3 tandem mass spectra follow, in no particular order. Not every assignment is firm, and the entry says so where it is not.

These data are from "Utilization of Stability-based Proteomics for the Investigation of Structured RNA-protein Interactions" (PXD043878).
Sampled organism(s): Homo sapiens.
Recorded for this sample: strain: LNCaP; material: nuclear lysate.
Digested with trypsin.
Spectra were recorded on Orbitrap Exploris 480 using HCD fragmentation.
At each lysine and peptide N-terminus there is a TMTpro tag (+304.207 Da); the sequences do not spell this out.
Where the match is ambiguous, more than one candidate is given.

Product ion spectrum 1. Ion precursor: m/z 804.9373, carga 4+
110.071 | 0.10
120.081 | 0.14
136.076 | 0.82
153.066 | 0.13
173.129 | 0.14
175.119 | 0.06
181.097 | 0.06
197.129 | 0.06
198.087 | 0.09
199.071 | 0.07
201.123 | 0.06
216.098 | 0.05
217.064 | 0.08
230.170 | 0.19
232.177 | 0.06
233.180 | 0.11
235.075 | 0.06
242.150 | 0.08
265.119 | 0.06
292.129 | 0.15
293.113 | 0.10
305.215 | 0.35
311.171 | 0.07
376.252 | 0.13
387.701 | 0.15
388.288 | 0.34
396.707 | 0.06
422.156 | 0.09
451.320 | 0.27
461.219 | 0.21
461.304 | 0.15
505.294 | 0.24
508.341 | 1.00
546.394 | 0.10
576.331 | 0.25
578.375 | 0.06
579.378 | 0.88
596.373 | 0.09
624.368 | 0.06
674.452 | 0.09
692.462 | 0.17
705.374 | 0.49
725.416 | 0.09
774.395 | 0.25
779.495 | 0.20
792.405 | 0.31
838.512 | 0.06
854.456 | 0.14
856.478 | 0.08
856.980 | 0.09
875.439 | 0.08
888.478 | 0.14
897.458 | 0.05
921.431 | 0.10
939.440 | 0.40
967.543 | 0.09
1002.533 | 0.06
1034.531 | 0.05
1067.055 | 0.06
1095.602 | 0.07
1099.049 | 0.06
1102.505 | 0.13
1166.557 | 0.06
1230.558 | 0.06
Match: AEAESM[+15.9949]YQIKYEELQSLAGK (very strong)
Peaks accounted for:
* 136.076 = immonium Y
* 173.129 = int SL-CO
* 198.087 = int QS-H2O
* 201.123 = int SL
* 216.098 = int QS
* 217.064 = int SM[+15.9949]-H2O
* 235.075 = int SM[+15.9949]
* 242.150 = int QI
* 265.119 = int YE-CO
* 292.129 = int YQ
* 293.113 = int YE
* 305.215 = whole tag
* 376.252 = b1
* 422.156 = int YEE
* 451.320 = y1
* 505.294 = b2
* 508.341 = y2
* 546.394 = int IK
* 576.331 = b3
* 579.378 = y3
* 596.373 = int KY
* 674.452 = y4-H2O
* 692.462 = y4
* 705.374 = b4
* 725.416 = int KYE
* 774.395 = b5-H2O
* 779.495 = y5
* 792.405 = b5
* 854.456 = int KYEE
* 875.439 = b6-CH4SO
* 888.478 = b10²⁺
* 921.431 = b6-H2O
* 939.440 = b6
* 1034.531 = b12²⁺
* 1099.049 = b13²⁺
* 1102.505 = b7
* 1230.558 = b8

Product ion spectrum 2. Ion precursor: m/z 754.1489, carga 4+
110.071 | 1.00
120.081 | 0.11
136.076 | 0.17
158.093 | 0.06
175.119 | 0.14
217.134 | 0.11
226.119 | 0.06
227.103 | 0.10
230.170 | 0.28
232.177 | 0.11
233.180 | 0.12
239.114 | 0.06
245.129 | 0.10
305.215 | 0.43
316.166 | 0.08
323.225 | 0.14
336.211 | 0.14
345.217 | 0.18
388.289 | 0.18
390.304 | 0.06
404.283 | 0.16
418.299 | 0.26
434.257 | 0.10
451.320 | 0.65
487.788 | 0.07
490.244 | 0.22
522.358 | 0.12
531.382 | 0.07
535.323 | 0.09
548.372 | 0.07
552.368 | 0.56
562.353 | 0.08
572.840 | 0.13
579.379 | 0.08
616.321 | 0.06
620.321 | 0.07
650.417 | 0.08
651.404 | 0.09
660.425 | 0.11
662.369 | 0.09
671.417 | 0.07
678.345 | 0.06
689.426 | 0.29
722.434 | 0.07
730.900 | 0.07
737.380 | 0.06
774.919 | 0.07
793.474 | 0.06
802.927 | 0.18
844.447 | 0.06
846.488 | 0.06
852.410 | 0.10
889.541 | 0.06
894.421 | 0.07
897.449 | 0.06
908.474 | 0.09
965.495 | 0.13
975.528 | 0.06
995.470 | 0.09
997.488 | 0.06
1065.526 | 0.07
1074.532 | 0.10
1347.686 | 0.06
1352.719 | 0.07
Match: LLEGEESRLESGM[+15.9949]QNMSIHTK (moderate); LLEGEESRLESGMQNM[+15.9949]SIHTK (very weak)
These differ only in where the modification sits.
Peaks accounted for (top candidate):
* 110.071 = immonium H
* 239.114 = int HT
* 305.215 = whole tag
* 336.211 = y3-H2O²⁺
* 345.217 = y3²⁺
* 390.304 = a1
* 418.299 = b1
* 451.320 = y1
* 531.382 = b2
* 552.368 = y2
* 660.425 = b3
* 671.417 = y3-H2O
* 689.426 = y3
* 730.900 = b10²⁺
* 802.927 = b12²⁺
* 846.488 = b5
* 889.541 = y5
* 975.528 = b6
* 997.488 = b15²⁺

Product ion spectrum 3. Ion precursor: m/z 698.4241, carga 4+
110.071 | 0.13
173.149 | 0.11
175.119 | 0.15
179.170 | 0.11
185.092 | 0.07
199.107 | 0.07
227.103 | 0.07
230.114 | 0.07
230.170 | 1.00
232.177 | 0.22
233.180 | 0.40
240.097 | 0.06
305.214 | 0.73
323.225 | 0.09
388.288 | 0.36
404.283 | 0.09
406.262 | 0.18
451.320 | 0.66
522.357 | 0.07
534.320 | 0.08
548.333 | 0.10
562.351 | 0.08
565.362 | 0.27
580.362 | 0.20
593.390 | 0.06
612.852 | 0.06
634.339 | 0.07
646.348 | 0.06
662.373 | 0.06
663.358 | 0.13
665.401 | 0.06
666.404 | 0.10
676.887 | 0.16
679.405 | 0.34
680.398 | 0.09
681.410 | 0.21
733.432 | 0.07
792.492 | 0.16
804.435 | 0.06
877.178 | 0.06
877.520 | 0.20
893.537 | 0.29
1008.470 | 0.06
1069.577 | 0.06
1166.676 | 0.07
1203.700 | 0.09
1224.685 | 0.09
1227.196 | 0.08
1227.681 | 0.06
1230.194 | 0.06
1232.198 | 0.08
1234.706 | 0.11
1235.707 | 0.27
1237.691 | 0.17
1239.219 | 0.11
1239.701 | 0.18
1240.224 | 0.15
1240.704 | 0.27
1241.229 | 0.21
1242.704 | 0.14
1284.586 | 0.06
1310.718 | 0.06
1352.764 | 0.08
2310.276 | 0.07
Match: TQEKEQIKTLNNK (very strong)
Peaks accounted for:
* 305.214 = whole tag
* 406.262 = b1
* 451.320 = y1
* 534.320 = b2
* 548.333 = b4²⁺
* 565.362 = y2
* 612.852 = b5²⁺
* 662.373 = y3-NH3
* 663.358 = b3
* 676.887 = b6²⁺
* 679.405 = y3
* 733.432 = b7²⁺
* 792.492 = y4
* 893.537 = y5
* 1352.764 = b6